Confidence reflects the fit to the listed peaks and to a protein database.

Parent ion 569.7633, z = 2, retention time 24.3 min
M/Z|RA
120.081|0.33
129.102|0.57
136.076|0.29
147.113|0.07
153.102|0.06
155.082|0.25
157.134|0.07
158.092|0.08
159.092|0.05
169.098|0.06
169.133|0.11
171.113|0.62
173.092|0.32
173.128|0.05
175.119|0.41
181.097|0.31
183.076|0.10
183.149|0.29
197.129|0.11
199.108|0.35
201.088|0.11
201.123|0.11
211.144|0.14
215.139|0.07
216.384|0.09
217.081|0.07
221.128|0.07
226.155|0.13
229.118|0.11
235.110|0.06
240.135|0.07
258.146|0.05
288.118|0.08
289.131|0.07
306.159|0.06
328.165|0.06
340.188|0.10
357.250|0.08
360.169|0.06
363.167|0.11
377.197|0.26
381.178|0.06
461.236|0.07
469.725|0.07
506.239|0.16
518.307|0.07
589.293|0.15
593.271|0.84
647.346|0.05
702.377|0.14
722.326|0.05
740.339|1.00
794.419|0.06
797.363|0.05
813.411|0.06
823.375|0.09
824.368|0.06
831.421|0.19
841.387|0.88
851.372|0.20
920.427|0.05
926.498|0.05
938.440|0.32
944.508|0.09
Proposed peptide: EAPTFSEAMR - 0.99
Chemical formula: C48H75N13O17S
Theoretical neutral mass: 1137.5125 Da
Intensity explained: 62%
Bond coverage: 8 of 9
Protein: Enolase (ENO, Q9HDT3)
Location: 175-184
Measured neutral mass: 1137.512 Da
Order not fixed by the main ion series: E1-A2
Peak labels:
- 120.081: imm. F
- 158.092: y1-NH3
- 169.098: internal-AP
- 171.113: internal-PT-CO
- 173.092: a2
- 175.119: y1
- 181.097: internal-PT-H2O
- 183.076: b2-H2O
- 199.108: internal-PT
- 201.088: b2
- 217.081: internal-SE
- 235.110: internal-FS
- 288.118: internal-SEA
- 289.131: y2-NH3
- 306.159: y2
- 360.169: y3-NH3
- 377.197: y3
- 381.178: b4-H2O
- 469.725: y8++
- 506.239: y4
- 593.271: y5
- 722.326: y6-H2O
- 740.339: y6
- 823.375: y7-H2O
- 824.368: y7-NH3
- 841.387: y7
- 920.427: y8-H2O
- 938.440: y8

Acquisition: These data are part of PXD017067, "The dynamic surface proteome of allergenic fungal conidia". Conditions of this sample: organism: Alternaria alternata; material: resting conidia. Proteins were cut into peptides with trypsin. The instrument in this experiment was Q Exactive.